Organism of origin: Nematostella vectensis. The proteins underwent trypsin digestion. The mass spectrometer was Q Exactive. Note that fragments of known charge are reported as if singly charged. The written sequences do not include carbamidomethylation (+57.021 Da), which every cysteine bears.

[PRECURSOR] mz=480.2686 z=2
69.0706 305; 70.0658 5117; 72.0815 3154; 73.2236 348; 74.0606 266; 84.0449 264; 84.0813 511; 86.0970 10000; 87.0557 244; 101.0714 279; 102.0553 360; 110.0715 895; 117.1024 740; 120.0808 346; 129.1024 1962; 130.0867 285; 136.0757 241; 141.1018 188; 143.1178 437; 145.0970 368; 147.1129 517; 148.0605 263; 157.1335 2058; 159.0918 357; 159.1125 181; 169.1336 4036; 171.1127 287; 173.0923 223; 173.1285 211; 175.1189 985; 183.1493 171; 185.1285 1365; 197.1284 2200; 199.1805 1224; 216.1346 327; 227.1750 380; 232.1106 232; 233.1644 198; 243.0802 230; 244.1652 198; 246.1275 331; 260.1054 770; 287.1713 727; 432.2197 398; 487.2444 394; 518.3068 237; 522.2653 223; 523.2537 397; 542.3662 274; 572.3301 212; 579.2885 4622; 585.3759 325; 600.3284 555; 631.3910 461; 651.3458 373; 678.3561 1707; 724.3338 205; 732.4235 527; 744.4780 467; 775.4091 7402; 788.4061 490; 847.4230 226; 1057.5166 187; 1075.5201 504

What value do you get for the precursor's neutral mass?
Multiplying (m/z − 1.00728) by 2 gives a neutral mass of 958.523 Da.

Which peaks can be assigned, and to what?
175.1189,y_1+
432.2197,y_3+
579.2885,y_4+
678.3561,y_5+
775.4091,y_6+
185.1285,b_2+
157.1335,a_2+
169.1336,internal PV-CO
197.1284,internal PV
70.0658,immonium P
72.0815,immonium V
84.0449,immonium E-H2O
86.0970,immonium L/I
101.0714,immonium Q
102.0553,immonium E
120.0808,immonium F

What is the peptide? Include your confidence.
* IAPVFQER | 98%